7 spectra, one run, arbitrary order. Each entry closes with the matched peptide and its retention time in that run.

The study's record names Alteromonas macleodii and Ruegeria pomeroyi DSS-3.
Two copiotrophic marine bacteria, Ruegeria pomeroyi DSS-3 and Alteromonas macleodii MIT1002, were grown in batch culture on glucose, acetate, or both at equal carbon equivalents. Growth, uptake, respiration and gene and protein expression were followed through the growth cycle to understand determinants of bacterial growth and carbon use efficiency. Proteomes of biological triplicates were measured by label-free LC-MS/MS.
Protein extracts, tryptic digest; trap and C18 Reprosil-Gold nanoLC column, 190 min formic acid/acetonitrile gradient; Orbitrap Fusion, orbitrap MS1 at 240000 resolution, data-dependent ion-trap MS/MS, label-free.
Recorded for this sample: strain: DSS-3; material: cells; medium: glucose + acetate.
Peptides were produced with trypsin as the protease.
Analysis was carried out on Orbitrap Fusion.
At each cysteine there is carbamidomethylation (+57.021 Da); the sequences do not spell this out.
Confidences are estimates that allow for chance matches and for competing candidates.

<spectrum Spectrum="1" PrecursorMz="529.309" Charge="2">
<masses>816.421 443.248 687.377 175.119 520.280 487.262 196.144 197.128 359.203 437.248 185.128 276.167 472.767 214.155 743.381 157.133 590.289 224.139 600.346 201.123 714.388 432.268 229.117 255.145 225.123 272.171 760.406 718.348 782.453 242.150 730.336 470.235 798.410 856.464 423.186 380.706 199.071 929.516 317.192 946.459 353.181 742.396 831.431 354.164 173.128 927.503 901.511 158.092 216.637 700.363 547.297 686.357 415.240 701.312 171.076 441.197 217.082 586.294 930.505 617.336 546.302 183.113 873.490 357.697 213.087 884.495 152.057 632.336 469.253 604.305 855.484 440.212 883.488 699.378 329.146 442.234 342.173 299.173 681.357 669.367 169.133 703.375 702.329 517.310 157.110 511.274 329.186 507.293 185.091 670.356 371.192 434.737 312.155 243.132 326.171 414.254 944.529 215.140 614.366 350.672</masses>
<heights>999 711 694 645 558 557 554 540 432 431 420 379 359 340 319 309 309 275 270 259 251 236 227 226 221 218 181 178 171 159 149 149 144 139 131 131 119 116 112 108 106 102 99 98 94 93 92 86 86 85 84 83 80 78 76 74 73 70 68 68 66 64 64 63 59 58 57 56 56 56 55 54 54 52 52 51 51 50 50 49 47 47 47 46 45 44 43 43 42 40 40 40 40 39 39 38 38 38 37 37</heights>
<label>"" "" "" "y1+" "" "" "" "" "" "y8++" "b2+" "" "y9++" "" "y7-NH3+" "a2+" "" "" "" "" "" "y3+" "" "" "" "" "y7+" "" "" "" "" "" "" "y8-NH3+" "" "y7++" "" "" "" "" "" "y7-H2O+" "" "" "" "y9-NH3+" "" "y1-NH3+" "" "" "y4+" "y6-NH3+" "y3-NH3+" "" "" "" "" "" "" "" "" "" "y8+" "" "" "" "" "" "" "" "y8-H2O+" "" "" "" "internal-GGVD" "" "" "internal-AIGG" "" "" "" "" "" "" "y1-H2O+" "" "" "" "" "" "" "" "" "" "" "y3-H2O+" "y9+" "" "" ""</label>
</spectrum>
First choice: IAIGGVDTRR (0.98)
Probable co-eluting peptide: QLESLQSPR (2+, m/z 529.29): 242.150 [b2+], 272.171 [y2+], 359.203 [y3+], 371.192 [b3+], 487.262 [y4+], 600.346 [y5+], 687.377 [y6+], 816.421 [y7+]
Elution time: 47.8 minutes

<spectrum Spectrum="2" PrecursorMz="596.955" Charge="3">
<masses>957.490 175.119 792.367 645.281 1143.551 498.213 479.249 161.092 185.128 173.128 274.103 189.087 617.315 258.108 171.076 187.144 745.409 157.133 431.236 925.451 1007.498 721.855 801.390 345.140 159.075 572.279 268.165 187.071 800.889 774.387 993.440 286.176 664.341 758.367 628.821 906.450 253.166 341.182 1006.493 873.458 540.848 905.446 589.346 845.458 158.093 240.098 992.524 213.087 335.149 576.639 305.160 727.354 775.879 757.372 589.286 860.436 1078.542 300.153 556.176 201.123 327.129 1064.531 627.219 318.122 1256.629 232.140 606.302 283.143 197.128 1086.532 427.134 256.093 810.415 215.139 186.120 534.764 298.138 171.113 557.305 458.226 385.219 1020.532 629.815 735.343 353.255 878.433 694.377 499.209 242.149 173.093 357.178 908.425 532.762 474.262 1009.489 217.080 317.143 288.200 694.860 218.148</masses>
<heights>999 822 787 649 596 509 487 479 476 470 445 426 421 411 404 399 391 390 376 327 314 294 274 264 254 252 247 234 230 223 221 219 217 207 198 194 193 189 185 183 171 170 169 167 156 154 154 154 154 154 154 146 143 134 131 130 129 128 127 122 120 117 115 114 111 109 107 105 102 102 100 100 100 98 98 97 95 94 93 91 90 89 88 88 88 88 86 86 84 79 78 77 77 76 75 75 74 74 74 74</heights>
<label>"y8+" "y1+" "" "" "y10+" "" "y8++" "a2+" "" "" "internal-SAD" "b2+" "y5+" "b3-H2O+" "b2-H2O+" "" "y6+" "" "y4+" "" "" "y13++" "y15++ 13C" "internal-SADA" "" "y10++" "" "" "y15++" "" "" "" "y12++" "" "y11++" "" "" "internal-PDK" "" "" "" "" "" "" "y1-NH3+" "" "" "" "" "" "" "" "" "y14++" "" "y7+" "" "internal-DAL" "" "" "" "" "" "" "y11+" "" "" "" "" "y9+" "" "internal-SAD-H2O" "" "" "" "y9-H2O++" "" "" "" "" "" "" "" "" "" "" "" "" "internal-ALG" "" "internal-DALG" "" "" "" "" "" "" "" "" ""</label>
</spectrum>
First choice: STSADALGEPDKWGQAR (0.99)
Probable co-eluting peptide: IATIGENMSVR (2+, m/z 595.81): 185.128 [b2+], 286.176 [b3+], 606.302 [y5+], 735.343 [y6+], 792.367 [y7+], 905.446 [y8+], 1006.493 [y9+]
Elution time: 66.0 minutes

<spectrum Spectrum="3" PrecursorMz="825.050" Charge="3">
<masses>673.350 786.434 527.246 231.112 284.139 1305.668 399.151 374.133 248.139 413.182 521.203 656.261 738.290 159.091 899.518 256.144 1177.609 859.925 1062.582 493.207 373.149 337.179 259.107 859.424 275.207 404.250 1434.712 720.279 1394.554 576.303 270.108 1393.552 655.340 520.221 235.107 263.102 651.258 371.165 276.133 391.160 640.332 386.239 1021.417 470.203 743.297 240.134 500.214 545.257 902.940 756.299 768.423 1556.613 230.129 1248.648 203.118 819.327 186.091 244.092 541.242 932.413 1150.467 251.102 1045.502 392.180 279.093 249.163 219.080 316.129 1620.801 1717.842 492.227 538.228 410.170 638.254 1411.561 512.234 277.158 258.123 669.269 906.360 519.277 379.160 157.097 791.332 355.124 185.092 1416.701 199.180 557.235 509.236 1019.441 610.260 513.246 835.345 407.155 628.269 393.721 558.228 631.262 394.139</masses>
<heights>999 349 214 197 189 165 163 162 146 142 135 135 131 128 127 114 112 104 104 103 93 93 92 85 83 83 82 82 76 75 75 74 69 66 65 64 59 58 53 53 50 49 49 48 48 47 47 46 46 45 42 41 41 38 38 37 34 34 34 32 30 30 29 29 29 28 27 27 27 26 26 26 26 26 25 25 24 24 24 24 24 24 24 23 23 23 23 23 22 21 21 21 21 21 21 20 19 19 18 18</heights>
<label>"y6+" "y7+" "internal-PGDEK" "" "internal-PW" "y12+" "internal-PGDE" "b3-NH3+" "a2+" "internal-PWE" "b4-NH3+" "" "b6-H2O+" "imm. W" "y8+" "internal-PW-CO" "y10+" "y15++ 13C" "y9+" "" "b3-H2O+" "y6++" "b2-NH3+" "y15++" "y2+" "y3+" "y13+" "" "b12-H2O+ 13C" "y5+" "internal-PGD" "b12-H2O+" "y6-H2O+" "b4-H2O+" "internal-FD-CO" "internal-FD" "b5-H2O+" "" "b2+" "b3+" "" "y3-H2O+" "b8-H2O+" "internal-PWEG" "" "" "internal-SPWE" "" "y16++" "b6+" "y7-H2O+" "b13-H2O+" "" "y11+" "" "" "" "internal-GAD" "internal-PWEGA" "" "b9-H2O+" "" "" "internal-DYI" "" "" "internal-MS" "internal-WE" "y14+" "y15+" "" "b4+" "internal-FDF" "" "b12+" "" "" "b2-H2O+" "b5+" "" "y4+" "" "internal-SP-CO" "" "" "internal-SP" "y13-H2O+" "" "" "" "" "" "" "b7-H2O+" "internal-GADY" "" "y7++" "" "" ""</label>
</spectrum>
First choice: QFDFMSPWEGADYILPGDEKK (0.99)
Elution time: 125.9 minutes

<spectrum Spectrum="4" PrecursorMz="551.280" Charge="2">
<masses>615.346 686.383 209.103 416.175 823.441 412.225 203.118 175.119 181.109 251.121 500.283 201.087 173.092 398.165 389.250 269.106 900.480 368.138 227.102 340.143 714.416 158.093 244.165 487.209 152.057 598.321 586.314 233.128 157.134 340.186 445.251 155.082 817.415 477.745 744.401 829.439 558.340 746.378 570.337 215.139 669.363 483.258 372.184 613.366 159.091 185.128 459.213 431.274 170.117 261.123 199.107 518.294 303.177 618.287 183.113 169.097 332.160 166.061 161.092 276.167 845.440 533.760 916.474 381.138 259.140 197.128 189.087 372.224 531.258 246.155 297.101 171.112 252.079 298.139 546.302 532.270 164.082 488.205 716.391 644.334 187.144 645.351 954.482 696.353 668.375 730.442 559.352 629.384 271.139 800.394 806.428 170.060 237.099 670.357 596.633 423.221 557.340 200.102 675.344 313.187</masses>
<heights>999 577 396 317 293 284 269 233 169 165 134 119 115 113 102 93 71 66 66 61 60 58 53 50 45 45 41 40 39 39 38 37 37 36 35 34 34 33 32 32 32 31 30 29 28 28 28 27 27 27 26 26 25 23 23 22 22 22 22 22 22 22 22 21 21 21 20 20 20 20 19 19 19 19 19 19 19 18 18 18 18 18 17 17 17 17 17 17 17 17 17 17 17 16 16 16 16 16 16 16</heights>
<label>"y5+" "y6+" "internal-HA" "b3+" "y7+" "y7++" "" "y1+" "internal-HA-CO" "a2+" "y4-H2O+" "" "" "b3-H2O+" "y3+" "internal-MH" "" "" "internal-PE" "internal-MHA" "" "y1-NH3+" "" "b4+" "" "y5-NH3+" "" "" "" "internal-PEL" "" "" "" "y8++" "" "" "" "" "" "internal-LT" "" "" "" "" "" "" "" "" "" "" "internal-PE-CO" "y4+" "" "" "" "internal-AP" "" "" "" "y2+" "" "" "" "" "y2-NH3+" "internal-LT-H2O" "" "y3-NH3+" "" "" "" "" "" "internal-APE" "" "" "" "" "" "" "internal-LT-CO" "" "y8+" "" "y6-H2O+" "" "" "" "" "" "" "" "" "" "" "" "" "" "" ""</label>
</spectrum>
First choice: FMHAPELTR (0.99)
Probable co-eluting peptide: STPYAAQLAAEDAGRK (3+, m/z 550.28): 189.087 [b2+], 431.274 [y4+], 546.302 [y5+], 675.344 [y6+], 746.378 [y7+], 817.415 [y8+]
Elution time: 59.9 minutes

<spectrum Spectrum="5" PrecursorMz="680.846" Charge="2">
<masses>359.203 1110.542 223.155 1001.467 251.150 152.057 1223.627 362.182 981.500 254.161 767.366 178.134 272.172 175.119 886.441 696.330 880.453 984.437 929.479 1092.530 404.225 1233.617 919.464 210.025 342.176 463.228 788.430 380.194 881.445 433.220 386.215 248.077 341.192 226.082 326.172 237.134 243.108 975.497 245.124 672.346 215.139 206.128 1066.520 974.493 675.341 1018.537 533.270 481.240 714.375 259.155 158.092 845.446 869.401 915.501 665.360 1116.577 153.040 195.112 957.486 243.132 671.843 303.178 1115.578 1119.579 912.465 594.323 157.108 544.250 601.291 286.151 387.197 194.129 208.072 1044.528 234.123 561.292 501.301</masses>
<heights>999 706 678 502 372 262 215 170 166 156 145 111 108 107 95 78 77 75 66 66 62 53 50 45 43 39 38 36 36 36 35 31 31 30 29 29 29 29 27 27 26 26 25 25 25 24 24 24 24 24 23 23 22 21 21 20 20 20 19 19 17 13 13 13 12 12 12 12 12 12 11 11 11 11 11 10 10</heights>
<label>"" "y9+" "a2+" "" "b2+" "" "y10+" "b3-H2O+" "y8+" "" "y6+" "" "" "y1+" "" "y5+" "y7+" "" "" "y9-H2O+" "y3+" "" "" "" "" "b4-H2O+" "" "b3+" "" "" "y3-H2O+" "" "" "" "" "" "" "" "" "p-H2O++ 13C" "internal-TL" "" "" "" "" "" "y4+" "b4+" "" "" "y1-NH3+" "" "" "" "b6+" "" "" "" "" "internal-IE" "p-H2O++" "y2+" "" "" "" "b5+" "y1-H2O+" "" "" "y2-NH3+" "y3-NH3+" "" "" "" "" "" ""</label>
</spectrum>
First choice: HIETLAYETQR (0.99)
Elution time: 51.2 minutes

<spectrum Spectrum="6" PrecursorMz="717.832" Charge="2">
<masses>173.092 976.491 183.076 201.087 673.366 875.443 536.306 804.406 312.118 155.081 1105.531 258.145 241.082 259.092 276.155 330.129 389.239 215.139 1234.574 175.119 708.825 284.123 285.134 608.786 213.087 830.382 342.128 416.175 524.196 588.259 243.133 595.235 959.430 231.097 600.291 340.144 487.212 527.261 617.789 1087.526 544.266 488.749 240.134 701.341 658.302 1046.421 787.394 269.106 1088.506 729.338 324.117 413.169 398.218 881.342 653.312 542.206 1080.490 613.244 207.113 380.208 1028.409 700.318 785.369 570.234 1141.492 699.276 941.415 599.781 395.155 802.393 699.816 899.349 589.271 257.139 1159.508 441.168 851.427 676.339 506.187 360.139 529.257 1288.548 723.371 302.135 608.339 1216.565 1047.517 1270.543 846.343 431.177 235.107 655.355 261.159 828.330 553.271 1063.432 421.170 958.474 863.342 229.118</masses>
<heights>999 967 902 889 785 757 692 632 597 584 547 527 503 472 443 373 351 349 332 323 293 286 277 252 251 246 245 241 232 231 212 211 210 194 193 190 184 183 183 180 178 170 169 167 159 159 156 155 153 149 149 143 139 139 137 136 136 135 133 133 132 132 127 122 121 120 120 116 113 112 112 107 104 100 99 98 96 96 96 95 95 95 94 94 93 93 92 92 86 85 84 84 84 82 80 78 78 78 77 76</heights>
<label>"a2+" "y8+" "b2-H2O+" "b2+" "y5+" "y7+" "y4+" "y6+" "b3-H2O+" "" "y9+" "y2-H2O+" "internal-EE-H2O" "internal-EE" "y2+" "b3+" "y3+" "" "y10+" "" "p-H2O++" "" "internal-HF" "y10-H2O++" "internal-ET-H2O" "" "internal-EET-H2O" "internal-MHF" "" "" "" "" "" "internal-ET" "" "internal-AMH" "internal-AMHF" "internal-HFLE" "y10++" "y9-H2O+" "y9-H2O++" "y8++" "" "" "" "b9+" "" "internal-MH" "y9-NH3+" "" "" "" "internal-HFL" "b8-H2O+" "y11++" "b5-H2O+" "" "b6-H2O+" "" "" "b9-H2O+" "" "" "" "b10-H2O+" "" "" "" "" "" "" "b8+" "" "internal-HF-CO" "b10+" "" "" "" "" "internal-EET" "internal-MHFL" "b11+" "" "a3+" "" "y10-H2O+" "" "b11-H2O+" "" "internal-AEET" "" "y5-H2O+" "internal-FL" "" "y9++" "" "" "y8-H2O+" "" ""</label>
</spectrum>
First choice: EAEETAMHFLEK (0.99)
Probable co-eluting peptide: ELLDNGADFAATAK (2+, m/z 718.36): 243.133 [b2+], 608.339 [y6+], 723.371 [y7+], 851.427 [y9+], 1080.490 [y11+]
Elution time: 78.0 minutes

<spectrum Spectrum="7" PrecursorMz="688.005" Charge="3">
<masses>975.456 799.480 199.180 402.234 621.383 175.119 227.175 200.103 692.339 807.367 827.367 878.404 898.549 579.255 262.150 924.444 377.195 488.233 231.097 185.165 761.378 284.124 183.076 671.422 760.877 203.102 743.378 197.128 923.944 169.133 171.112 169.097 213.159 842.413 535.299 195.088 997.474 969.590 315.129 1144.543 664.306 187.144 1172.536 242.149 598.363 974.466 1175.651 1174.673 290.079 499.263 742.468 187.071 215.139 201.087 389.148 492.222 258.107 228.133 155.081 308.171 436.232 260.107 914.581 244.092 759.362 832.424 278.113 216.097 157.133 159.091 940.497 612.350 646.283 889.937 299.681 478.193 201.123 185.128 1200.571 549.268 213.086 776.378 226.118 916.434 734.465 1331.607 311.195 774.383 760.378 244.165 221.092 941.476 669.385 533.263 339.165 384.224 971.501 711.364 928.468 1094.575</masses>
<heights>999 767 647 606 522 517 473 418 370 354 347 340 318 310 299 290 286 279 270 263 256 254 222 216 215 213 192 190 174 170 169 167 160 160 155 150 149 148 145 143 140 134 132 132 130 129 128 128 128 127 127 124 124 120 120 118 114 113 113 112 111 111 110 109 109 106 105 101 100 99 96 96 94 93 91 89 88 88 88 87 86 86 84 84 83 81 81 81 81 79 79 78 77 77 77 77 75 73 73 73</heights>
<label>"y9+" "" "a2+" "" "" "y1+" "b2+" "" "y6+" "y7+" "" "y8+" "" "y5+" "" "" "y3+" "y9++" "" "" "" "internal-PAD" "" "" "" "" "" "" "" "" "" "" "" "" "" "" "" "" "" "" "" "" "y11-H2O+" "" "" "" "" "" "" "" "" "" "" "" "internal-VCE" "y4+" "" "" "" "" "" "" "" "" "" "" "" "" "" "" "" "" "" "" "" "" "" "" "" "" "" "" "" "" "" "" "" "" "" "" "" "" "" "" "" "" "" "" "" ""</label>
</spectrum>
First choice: IIVCESGLNTPADLSDMAR (0.99)
Elution time: 96.9 minutes